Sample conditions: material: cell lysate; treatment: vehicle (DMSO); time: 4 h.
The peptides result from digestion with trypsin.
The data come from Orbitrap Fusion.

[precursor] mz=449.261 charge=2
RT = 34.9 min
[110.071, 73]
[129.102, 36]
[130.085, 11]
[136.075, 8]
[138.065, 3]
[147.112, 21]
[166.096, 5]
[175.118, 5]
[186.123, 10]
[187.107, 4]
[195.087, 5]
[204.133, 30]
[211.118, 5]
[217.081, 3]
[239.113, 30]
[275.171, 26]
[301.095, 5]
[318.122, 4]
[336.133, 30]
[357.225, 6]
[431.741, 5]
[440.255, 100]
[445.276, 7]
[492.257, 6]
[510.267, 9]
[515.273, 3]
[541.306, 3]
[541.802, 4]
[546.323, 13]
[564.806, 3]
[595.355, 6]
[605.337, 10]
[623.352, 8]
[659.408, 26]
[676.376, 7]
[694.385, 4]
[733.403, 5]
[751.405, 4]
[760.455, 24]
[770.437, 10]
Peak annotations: 440.255 [prec-H2O 2+], 110.071 [imm. H], 129.102 [y1-H2O], 204.133 [y2], 239.113 [b2], 275.171 [y3], 659.408 [y7], 760.455 [y8], 147.112 [y1], 546.323 [y6], 130.085 [y1-NH3], 186.123 [y2-H2O], 605.337 [b6-H2O], 510.267 [b5], 623.352 [b6], 676.376 [b7-H2O], 445.276 [y5], 492.257 [b5-H2O], 595.355 [a6], 733.403 [b8-H2O], 211.118 [a2], 751.405 [b8], 187.107 [y2-NH3], 694.385 [b7]
Peptide: HTITGIAGK - almost certain, 99%
PTMs: none | Chemical formula: C39H68N12O12 | Calculated mass: 896.5080 Da | Share of listed intensity explained: 82% | Backbone bonds with an ion: 8 of 8 | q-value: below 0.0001 | Measured neutral mass: 896.507 Da | Residues the ladder does not order: none